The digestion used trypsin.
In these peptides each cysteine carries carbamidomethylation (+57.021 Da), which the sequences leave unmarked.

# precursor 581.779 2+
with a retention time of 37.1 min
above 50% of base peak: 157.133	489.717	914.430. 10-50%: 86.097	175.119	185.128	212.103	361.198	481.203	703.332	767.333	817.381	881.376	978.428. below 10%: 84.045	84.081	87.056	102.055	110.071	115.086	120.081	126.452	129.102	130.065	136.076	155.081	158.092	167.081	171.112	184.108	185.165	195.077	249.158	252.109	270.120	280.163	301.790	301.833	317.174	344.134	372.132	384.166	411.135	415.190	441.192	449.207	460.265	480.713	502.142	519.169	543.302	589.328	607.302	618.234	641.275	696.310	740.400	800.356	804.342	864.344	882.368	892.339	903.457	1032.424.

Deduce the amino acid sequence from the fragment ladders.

Precursor record: m/z 581.779 | charge 2+ | neutral mass 1161.543 Da.

The y-ion series, read from the C-terminus, with a start of 19.018 (water plus a proton):
y1 175.119: +156.101 = R
y2 361.198: +186.079 = W
y3 460.265: +99.067 = V
y4 607.302: +147.037 = M(+15.99)
y5 767.333: +160.031 = C(+57.02)
y6 881.376: +114.043 = N
y7 978.428: +97.052 = P
What remains between the final y ion and the whole peptide (MH+)? 184.12 = tentatively A + L/I, order unknown

Together the steps give (184.12 Da)PNCM(+15.99)VWR, with each open stretch written as its mass.

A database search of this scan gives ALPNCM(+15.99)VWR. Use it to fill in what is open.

The gap of 184.12 is AL, calculated 184.121.
The peptide's calculated mass is 1161.542 Da.

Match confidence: 99%
Peak assignments:
- 86.10: immonium L/I
- 87.06: immonium N
- 157.13: a(2)
- 158.09: y(1)-NH3
- 175.12: y(1)
- 184.11: internal PN-CO
- 185.13: b(2)
- 212.10: internal PN
- 361.20: y(2)
- 372.13: internal PNC
- 384.17: y(5)^2+
- 441.19: y(6)^2+
- 460.27: y(3)
- 481.20: y(7)-NH3^2+
- 489.72: y(7)^2+
- 519.17: internal PNCM(+15.99)
- 543.30: y(4)-CH4SO
- 607.30: y(4)
- 618.23: internal PNCM(+15.99)V
- 703.33: y(5)-CH4SO
- 767.33: y(5)
- 817.38: y(6)-CH4SO
- 864.34: y(6)-NH3
- 881.38: y(6)
- 914.43: y(7)-CH4SO
- 978.43: y(7)